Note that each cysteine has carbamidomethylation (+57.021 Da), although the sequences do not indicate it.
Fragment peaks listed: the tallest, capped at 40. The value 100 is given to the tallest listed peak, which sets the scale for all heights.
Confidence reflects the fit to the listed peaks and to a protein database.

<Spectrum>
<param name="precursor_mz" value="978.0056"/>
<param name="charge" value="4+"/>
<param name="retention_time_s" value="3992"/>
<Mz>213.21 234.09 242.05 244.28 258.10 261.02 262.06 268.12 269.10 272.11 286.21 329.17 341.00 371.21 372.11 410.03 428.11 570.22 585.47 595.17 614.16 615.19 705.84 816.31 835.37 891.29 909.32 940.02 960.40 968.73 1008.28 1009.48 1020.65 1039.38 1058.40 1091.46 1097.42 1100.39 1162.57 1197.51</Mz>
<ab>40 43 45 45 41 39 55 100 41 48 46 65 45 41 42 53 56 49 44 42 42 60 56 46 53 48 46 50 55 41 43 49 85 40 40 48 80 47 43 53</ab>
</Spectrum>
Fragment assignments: a3 286.21 | y5 615.19 | y7 891.29 | b19 2+ 1009.48 | y8 1020.65 | y19 2+ 1039.38 | b20 2+ 1058.40 | y9 1091.46 | y10 1162.57
Best candidate: LSLPESVAHTLGDYVLHPSVM[Oxidation]DGALQAAEYLQNVVR [very likely]
Modified residues: oxidation on M21
Formula: C173H274N46O55S
Intensity explained: 23%
From protein: Polyketide synthase PksN (pksN, O31782)
Neutral mass: 3907.993 Da
Residues whose order the peaks leave open: L1-H17, P18-S19, M21-Q26, Y30-L31, Q32-R36

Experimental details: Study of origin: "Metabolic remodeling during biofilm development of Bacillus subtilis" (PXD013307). Sampled organism(s): Bacillus subtilis subsp. subtilis NCIB 3610 = ATCC 6051 = DSM 10. Sample details: strain: NCIB 3610; material: pellicle biofilm cells; time: 32 h. Enzyme used for proteolysis: trypsin. For these spectra the fragmentation method was HCD. Fragment m/z values are accurate only to about 0.5.